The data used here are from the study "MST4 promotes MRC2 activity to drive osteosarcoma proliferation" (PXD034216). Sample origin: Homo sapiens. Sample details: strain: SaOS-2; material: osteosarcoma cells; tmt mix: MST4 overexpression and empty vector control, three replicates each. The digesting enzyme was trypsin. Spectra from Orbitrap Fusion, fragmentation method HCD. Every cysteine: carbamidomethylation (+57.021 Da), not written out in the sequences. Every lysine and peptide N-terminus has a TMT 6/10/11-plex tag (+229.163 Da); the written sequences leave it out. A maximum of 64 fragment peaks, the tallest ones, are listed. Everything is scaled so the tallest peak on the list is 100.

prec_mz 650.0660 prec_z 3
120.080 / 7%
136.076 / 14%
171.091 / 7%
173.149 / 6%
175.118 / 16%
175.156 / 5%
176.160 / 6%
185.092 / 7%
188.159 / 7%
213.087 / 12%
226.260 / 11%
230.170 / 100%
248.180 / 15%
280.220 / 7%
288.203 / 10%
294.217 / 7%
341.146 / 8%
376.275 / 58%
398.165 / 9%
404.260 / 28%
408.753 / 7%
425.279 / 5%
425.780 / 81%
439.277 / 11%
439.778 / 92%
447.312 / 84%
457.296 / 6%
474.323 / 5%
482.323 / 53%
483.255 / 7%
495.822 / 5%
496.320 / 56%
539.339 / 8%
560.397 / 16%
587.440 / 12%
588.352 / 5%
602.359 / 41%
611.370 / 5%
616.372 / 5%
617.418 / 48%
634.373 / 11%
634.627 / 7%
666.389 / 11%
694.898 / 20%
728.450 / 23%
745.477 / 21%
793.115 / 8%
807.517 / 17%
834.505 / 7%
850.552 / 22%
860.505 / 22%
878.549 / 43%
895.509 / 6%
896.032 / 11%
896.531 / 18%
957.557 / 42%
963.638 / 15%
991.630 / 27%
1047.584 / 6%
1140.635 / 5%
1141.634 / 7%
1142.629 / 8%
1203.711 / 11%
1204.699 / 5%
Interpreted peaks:
- 136.08: immonium Y
- 185.09: internal PD-CO
- 213.09: internal PD
- 230.17: cleaved tag
- 294.22: b1(2+)
- 341.15: internal PDQ
- 376.28: y1
- 398.17: internal PDQG
- 404.26: b3(2+)
- 439.78: b4(2+)
- 447.31: y2
- 496.32: b5(2+)
- 560.40: y3
- 602.36: b7(2+)
- 617.42: y4
- 666.39: b8(2+)
- 694.90: b9(2+)
- 728.45: y5-NH3
- 745.48: y5
- 807.52: b3
- 850.55: a4
- 860.51: y6
- 878.55: b4
- 957.56: y7
- 963.64: a5
- 991.63: b5
- 1203.71: b7
Likeliest peptide: KYGALPDQGIAK (0.99)
Mods: only the fixed ones
Formula: C81[13C]12H153N18[15N]3O23
Calculated monoisotopic mass: 1947.1762 Da
Backbone bonds with an ion: 10 of 11
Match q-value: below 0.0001
Species: Homo sapiens
Precursor neutral mass: 1947.176 Da
Order taken from the database: Y2-G3